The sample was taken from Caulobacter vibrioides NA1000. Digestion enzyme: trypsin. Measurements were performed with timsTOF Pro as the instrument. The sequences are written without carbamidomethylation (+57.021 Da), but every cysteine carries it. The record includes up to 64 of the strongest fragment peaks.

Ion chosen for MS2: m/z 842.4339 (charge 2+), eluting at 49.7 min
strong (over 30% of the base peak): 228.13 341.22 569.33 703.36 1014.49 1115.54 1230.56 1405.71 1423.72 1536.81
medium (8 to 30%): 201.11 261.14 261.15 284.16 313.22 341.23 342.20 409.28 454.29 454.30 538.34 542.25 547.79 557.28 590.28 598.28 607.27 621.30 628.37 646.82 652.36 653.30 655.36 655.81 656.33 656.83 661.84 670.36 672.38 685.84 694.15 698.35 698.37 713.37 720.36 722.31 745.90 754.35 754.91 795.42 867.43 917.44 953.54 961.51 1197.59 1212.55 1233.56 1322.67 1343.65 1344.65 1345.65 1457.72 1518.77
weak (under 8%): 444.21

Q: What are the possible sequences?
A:
1) LNIIDTPGHVDFTIE, 0.99

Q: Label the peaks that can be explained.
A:
mz,ion
341.22,b3
1014.49,y9
1405.71,b13-H2O
1230.56,y11
228.13,b2
1423.72,b13
703.36,b13-H2O^2
569.33,b5
1115.54,y10
1536.81,b14
1212.55,y11-H2O
652.36,b6-H2O
1345.65,y12 13C2
1322.67,b12
661.84,b12^2
261.15,y2
653.30,internal PGHVDF
313.22,a3
1344.65,y12 13C
342.20,internal IID
454.30,b4
961.51,b9
670.36,b6
1343.65,y12
917.44,y8

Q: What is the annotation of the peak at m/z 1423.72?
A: m/z 1423.72 is b13: the first 13 residues (LNIIDTPGHVDFT), charge 1+.

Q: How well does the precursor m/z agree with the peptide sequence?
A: Calculation gives m/z 842.4331, hence an error of +1.0 ppm.